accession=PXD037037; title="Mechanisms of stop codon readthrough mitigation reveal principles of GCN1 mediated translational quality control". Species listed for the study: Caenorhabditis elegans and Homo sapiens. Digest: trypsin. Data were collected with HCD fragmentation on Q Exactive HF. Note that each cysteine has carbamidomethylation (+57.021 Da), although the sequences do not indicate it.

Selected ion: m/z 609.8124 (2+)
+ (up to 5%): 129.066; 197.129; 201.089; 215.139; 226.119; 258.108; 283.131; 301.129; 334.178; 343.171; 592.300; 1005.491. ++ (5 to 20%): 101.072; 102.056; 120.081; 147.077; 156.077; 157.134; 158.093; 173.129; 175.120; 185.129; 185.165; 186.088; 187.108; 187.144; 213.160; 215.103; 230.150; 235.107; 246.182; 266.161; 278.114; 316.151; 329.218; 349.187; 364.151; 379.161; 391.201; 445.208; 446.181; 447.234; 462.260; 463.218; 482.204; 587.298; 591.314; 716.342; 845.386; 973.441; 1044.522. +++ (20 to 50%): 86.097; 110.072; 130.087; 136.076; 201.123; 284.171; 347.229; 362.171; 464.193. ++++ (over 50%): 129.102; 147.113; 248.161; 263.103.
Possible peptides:
1. RADMLEEQVK (0.99)
Chemical formula: C50H87N15O18S | Calculated monoisotopic mass: 1217.6074 Da | Precursor error: +2.3 ppm | Bonds covered: 6 of 9 | Organism: Caenorhabditis elegans | Measured neutral mass: 1217.610 Da
Labelled peaks:
- L/I immonium, 86.097
- Q immonium, 101.072
- E immonium, 102.056
- y1-H2O, 129.102
- y1-NH3, 130.087
- y1, 147.113
- y2, 246.182
- b3, 343.171
- b5, 587.298
- b6, 716.342
- b7, 845.386
- b8, 973.441